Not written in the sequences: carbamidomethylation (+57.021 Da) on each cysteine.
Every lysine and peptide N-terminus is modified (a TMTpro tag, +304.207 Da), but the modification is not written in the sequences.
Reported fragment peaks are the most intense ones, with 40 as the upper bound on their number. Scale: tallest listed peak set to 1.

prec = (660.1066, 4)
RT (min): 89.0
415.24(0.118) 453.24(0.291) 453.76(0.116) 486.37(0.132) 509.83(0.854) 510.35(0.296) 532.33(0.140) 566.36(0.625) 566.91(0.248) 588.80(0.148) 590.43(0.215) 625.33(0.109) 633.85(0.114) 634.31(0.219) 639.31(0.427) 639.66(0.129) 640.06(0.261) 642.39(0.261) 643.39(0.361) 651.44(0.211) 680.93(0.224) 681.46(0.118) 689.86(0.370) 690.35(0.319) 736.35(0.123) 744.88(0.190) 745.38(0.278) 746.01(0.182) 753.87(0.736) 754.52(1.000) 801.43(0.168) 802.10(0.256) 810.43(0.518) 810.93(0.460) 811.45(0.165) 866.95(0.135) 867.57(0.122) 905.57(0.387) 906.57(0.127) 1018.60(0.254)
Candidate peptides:
#1 ITAADELIQTTLPDDEYLRR | high
PTMs: only the fixed ones
Elemental formula: C109[13C]7H190N28[15N]2O39
Intensity explained: 37%
Cleavages seen: 9 of 19
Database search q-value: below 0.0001
Protein's organism: Streptomyces formicae
Annotation:
736.35: y5+
532.33: y8++
588.80: y9++
639.31: y10++
689.86: y11++
753.87: y12++
810.43: y13++
866.95: y14++
590.43: b3+
905.57: b6+
1018.60: b7+
643.39: b4-H2O+
680.93: b10++ or y11-H2O++
906.57: b6+ isotope

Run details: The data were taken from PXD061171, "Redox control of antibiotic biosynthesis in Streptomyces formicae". The sample was sourced from Streptomyces formicae. Recorded for this sample: material: whole-cell biomass; medium: SFM agar; time: 5 days growth. For digestion, trypsin was used. Measured on Orbitrap Eclipse (CID). Fragment m/z values are accurate only to about 0.5.